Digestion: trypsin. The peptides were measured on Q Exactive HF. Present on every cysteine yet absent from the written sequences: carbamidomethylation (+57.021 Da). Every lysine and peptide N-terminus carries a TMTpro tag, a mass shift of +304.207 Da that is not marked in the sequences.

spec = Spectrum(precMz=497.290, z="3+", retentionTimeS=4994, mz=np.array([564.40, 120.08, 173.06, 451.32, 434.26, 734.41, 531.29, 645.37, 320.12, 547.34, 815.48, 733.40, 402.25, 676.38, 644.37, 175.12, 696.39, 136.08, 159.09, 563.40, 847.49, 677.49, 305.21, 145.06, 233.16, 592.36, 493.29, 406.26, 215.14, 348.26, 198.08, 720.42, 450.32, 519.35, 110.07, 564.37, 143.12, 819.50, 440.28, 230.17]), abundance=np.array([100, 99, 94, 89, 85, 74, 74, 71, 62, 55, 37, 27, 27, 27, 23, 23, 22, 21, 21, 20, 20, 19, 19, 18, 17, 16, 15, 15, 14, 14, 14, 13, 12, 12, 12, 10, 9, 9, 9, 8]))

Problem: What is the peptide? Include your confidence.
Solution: EIEGLLENIR
Confidence: 99%
Also possible: nothing close

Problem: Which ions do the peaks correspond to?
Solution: y(1) (175.12); intact tag (305.21); y(3) (402.25); a(1) (406.26); b(1) (434.26); a(2) (519.35); y(4) (531.29); b(2) (547.34); y(5) (644.37); b(3) (676.38); b(4) (733.40)

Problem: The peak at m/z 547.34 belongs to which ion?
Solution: The identity of the m/z 547.34 peak is b(2): the first 2 residues (EI), charge 1+.

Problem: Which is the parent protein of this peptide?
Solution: Kinesin-like protein (Kif3a, A0A8I6AP89), residues 570 to 579 (shared; other genes: 1).

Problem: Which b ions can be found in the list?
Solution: b1, b2, b3 and b4.

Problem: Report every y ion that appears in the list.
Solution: y1, y3, y4 and y5.